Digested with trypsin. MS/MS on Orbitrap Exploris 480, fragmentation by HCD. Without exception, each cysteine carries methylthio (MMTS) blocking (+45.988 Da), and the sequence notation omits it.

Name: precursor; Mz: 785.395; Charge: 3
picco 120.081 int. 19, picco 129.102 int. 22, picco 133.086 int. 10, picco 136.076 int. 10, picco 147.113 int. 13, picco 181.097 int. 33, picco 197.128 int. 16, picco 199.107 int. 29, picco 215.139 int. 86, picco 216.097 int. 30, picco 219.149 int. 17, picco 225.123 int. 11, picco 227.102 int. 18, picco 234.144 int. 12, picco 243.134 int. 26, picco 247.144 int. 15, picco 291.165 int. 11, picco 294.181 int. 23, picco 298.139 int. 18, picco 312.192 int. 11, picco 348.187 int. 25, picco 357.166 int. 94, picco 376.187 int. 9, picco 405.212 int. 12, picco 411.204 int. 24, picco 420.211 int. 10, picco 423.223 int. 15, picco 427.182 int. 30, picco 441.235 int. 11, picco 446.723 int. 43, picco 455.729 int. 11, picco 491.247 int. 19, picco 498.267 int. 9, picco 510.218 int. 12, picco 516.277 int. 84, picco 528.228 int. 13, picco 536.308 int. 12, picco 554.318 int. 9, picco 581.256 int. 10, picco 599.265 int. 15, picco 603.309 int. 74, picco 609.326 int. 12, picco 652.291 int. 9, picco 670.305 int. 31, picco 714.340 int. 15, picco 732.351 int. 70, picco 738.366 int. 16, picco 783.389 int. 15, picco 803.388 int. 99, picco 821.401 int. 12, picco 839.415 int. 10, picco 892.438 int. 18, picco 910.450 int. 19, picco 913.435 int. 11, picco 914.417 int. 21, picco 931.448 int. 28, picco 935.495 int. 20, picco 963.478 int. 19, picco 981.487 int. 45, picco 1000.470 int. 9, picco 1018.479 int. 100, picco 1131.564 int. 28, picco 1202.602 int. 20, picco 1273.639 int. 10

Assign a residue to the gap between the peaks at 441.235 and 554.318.
The peaks are 113.083 apart, matching leucine or isoleucine (L/I) with residue mass 113.084.

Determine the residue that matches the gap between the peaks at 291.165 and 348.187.
The match is glycine (G): gap 57.022, residue mass 57.021.

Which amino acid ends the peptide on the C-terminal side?
K = lysine.

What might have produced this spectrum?
* EIPTLPEAETAAISQAESPAGGSK (0.99)

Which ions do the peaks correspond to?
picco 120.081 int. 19 ?, picco 129.102 int. 22 y1-H2O, picco 133.086 int. 10 ?, picco 136.076 int. 10 ?, picco 147.113 int. 13 y1, picco 181.097 int. 33 PT-H2O internal, picco 197.128 int. 16 ?, picco 199.107 int. 29 PT internal, picco 215.139 int. 86 a2, picco 216.097 int. 30 SQ internal, picco 219.149 int. 17 ?, picco 225.123 int. 11 b2-H2O, picco 227.102 int. 18 PE internal, picco 234.144 int. 12 y2, picco 243.134 int. 26 b2, picco 247.144 int. 15 ?, picco 291.165 int. 11 y3, picco 294.181 int. 23 ?, picco 298.139 int. 18 PEA internal, picco 312.192 int. 11 a3, picco 348.187 int. 25 y4, picco 357.166 int. 94 ?, picco 376.187 int. 9 ?, picco 405.212 int. 12 ?, picco 411.204 int. 24 ?, picco 420.211 int. 10 ?, picco 423.223 int. 15 b4-H2O, picco 427.182 int. 30 PEAE internal, picco 441.235 int. 11 b4, picco 446.723 int. 43 ?, picco 455.729 int. 11 ?, picco 491.247 int. 19 ?, picco 498.267 int. 9 y6-H2O, picco 510.218 int. 12 ?, picco 516.277 int. 84 y6, picco 528.228 int. 13 PEAET internal, picco 536.308 int. 12 b5-H2O, picco 554.318 int. 9 b5, picco 581.256 int. 10 ?, picco 599.265 int. 15 PEAETA internal, picco 603.309 int. 74 y7, picco 609.326 int. 12 PTLPEA internal, picco 652.291 int. 9 ?, picco 670.305 int. 31 ?, picco 714.340 int. 15 y8-H2O, picco 732.351 int. 70 y8, picco 738.366 int. 16 ?, picco 783.389 int. 15 ?, picco 803.388 int. 99 y9, picco 821.401 int. 12 ?, picco 839.415 int. 10 ?, picco 892.438 int. 18 ?, picco 910.450 int. 19 ?, picco 913.435 int. 11 y10-H2O, picco 914.417 int. 21 y10-NH3, picco 931.448 int. 28 y10, picco 935.495 int. 20 ?, picco 963.478 int. 19 ?, picco 981.487 int. 45 ?, picco 1000.470 int. 9 y11-H2O, picco 1018.479 int. 100 y11, picco 1131.564 int. 28 y12, picco 1202.602 int. 20 y13, picco 1273.639 int. 10 y14

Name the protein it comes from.
Uncharacterized protein (AXG93_2381s1380, A0A176VQ56), residues 1596 to 1619.

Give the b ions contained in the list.
b2, b4 and b5.

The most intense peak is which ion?
At m/z 1018.479 the ion is y11, which denotes the last 11 residues (SQAESPAGGSK), charge 1+.